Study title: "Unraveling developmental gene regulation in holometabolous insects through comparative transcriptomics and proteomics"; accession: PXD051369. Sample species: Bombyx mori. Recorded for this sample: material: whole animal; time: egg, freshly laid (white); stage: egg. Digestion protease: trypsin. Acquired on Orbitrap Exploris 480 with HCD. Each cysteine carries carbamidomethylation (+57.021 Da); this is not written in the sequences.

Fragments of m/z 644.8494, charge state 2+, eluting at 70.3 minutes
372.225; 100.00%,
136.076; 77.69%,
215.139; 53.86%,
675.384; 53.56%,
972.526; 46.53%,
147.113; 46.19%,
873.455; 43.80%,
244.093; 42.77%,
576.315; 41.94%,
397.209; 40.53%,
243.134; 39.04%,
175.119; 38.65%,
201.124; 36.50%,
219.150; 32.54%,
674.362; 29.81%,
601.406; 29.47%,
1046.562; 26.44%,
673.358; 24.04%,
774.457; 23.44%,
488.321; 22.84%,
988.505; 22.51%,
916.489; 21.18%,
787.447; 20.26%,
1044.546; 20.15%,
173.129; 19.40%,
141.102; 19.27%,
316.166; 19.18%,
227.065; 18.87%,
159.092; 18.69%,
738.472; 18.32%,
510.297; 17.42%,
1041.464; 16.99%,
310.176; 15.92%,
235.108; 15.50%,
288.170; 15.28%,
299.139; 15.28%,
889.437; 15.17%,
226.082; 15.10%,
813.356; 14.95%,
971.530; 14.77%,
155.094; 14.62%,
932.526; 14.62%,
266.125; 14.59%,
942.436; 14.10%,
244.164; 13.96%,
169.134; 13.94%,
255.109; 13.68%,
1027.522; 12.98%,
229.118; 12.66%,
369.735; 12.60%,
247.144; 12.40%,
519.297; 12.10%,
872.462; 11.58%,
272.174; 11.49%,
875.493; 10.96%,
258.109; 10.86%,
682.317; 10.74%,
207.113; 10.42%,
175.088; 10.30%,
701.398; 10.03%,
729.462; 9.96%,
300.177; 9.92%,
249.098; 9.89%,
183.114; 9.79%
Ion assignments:
m/z 147.113: y1
m/z 201.124: y2-NH3
m/z 215.139: a2
m/z 243.134: b2
m/z 372.225: y4
m/z 519.297: y5
m/z 576.315: y6
m/z 675.384: y7
m/z 774.457: y8
m/z 875.493: y9
m/z 932.526: y10
m/z 1046.562: y11
Putative IDs:
1. IENGTVVGFPGAK | 0.99
Chemical formula: C58H93N15O18; Theoretical neutral mass: 1287.6823 Da; Intensity explained: 31%; Cleavages seen: 9 of 12; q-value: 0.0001; Source protein: glutamate dehydrogenase [NAD(P)(+)] (692939, Q2F5R4); Residues the ladder does not order: I1-E2, P10-A12